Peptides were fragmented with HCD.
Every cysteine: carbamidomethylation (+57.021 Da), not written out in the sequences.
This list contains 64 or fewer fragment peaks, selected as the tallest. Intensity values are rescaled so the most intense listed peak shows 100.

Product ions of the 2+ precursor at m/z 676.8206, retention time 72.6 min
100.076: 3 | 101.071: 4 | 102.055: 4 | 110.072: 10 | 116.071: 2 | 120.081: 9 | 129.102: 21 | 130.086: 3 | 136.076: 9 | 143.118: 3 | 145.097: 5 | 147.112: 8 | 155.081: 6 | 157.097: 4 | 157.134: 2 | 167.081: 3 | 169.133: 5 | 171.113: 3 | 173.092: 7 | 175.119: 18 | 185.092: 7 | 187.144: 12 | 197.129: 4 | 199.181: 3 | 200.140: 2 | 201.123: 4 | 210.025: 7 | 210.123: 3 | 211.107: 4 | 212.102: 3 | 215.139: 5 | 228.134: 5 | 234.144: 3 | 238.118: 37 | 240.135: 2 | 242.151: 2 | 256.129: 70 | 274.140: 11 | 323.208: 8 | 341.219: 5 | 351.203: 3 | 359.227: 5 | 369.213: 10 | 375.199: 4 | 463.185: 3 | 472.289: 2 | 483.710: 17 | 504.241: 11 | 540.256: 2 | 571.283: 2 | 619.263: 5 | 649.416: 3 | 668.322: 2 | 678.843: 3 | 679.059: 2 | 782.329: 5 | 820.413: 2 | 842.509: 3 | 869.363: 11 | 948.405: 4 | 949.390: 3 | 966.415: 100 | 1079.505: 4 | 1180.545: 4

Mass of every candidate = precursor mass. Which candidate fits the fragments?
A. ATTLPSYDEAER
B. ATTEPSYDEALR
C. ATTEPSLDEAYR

The answer is ATTLPSYDEAER, option A.

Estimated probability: 99%
Annotated peaks:
ion	m/z
E immonium	102.06
Y immonium	136.08
a2	145.10
b2-H2O	155.08
int(PS-CO)	157.10
int(PS-H2O)	167.08
b2	173.09
y1	175.12
int(PS)	185.09
int(TL-CO)	187.14
int(TL-H2O)	197.13
int(TL)	215.14
b3-H2O	256.13
b3	274.14
b4-H2O	369.21
y3	375.20
int(PSYD)	463.19
y8 2+	483.71
y4	504.24
y9 2+	540.26
y5	619.26
y6	782.33
y7	869.36
y8-H2O	948.41
y8-NH3	949.39
y8	966.42
y9	1079.51
y10	1180.55